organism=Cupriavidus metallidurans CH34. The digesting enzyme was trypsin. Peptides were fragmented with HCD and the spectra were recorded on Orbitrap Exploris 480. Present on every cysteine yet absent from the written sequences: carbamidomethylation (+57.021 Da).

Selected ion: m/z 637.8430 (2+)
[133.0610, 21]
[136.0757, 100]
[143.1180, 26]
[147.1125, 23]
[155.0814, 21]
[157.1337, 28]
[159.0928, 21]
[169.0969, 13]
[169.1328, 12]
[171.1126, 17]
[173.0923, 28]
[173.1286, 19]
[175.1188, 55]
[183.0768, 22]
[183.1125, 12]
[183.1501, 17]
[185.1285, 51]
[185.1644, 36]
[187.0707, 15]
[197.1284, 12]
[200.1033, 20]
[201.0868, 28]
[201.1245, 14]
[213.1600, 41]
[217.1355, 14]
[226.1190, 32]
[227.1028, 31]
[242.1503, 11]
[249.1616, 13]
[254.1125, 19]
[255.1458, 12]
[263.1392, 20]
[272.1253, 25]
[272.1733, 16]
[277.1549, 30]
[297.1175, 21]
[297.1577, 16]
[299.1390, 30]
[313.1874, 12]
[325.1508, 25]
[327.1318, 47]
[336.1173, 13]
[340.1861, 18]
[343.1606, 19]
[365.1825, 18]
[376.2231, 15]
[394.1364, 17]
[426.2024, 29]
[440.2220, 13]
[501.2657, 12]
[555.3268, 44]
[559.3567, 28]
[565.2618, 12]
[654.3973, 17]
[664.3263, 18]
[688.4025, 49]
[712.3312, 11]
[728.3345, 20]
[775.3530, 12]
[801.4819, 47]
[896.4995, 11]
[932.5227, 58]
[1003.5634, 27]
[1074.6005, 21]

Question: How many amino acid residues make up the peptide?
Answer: A total of 12 residues.

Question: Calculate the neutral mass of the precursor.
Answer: 1273.671 Da, calculated as (m/z − 1.00728) × 2.

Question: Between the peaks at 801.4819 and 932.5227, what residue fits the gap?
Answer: Spacing 131.0408 -> methionine (M), residue mass 131.0405.

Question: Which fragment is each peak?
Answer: 173.0923 a2 | 175.1188 y1 | 183.0768 b2-H2O | 201.0868 b2 | 254.1125 b3-H2O | 272.1253 b3 | 325.1508 b4-H2O | 343.1606 b4 | 559.3567 y5 | 688.4025 y6 | 801.4819 y7 | 932.5227 y8 | 1003.5634 y9 | 1074.6005 y10

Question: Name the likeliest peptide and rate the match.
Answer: EAAAMIESALLR
Posterior probability: 99%

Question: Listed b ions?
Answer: b2, b3 and b4.

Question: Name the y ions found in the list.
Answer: y1, y5, y6, y7, y8, y9 and y10.

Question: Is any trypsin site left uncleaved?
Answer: Missed sites: 0.

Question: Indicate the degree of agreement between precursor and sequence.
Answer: Theory gives m/z 637.8423; the error is then +1.1 ppm.